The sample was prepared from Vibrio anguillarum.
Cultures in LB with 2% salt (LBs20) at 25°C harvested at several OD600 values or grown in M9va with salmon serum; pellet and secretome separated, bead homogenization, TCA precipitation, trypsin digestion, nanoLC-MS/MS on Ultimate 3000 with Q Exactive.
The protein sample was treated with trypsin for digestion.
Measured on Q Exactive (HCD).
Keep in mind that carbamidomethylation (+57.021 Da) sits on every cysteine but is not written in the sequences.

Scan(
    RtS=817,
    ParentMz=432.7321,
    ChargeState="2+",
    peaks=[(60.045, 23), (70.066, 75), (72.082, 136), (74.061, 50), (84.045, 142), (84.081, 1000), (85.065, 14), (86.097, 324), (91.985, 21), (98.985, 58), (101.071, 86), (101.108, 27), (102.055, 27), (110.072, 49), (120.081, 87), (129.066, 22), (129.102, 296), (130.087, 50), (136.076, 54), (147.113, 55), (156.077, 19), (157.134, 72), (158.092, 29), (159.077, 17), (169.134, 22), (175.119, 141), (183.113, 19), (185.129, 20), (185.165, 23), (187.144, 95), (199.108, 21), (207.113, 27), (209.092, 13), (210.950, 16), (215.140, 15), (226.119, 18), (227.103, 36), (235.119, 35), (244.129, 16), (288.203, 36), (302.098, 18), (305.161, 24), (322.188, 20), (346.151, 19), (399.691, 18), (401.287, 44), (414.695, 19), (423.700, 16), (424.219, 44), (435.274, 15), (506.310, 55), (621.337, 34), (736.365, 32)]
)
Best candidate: KDDALFR (secure, 99%)
Calculated monoisotopic mass: 863.4501 Da; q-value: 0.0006; Organism: Vibrio anguillarum
Explained peaks: imm K-NH3 84.081, imm L/I 86.097, a_1 101.108, imm F 120.081, y_1-NH3 158.092, y_1 175.119, b_2-H2O 226.119, b_2-NH3 227.103, b_2 244.129, DDA internal 302.098, y_2-NH3 305.161, y_2 322.188, precursor-NH3 2+ 424.219, y_3 435.274, y_4 506.310, y_5 621.337, y_6 736.365